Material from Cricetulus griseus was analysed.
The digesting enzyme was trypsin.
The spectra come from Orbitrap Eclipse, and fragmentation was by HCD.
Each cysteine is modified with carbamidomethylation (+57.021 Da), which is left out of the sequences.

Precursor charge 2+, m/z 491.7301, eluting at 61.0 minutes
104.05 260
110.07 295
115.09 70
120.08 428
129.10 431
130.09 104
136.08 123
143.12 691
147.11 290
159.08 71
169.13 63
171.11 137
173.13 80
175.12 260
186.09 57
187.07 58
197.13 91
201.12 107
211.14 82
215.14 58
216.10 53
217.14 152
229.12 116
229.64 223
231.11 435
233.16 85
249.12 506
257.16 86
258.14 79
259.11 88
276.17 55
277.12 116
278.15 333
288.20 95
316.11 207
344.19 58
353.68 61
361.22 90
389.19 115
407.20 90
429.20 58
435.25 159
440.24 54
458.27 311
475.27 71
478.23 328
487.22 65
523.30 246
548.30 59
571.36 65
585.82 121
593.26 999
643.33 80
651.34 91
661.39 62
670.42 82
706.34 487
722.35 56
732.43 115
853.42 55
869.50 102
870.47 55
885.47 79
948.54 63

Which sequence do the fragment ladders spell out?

A neutral mass of 981.446 Da follows from the precursor at m/z 491.7301 with charge 2+.

With water plus a proton (19.018) as the starting point, the y ladder from the C-terminus reads:
y1 147.11: +128.09 = K
y2 278.15: +131.04 = M
y3 407.20: +129.05 = E
y4 478.23: +71.03 = A
y5 593.26: +115.03 = D
y6 706.34: +113.08 = L/I
y7 853.42: +147.08 = F
Subtracting the last y ion from MH+: 129.03 = E

The matching sequence is EFIDAEMK, which has a calculated mass of 981.448 Da. Telling L from I takes more than these masses.

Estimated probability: 99%
Fragment ions: {"104.05": "immonium M", "120.08": "immonium F", "129.10": "y1-18", "130.09": "y1-17", "147.11": "y1", "159.08": "internal DA-28", "187.07": "internal DA", "201.12": "internal ID-28", "229.12": "internal ID", "249.12": "a2", "259.11": "b2-18", "277.12": "b2", "278.15": "y2", "316.11": "internal DAE", "353.68": "y6^2+", "389.19": "y3-18", "407.20": "y3", "429.20": "internal IDAE", "478.23": "y4", "487.22": "b4-18", "593.26": "y5", "706.34": "y6", "853.42": "y7"}